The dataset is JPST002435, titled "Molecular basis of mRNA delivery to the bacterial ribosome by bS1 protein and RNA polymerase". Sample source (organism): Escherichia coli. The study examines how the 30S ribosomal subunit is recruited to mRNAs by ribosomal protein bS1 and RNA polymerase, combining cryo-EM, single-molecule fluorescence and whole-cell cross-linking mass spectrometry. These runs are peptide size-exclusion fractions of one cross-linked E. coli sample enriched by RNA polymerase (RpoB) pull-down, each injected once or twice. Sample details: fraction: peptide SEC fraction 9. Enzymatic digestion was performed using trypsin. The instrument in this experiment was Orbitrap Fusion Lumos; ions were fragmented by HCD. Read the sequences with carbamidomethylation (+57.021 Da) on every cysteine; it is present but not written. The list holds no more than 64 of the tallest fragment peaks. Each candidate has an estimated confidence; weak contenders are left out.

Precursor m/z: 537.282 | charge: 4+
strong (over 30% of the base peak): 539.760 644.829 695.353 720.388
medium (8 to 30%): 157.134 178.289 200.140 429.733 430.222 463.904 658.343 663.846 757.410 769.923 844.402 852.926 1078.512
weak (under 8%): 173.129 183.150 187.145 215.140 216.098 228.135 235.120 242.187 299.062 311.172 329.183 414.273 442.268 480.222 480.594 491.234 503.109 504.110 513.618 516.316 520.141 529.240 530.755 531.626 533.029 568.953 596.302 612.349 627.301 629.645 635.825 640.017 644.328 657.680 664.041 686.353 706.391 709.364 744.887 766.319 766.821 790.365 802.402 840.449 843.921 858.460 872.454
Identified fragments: 844.402 (y7), 491.234 (y8^2+), 1078.512 (y9), 539.760 (y9^2+), 596.302 (y10^2+), 644.829 (y11^2+), 430.222 (y11^3+), 695.353 (y12^2+), 463.904 (y12^3+), 744.887 (y13^2+), 802.402 (y14^2+), 852.926 (y15^2+), 568.953 (y15^3+), 215.140 (b2), 329.183 (b3), 442.268 (b4), 658.343 (b6), 757.410 (b7), 858.460 (b8), 686.353 (y12-H2O^2+), 843.921 (y15-H2O^2+), 311.172 (b3-H2O), 840.449 (b8-H2O), 187.145 (a2), 533.029 (parent-NH3^4+), 200.140 (int. NI-CO), 216.098 (int. TN), 228.135 (int. NI), 235.120 (int. PH)
Top candidate: ITNITDVTPIPHNGCRP(+15.99)PK
How sure: 35%
Next best: ITNITDVTPIPHNGCRPP(+15.99)K 35%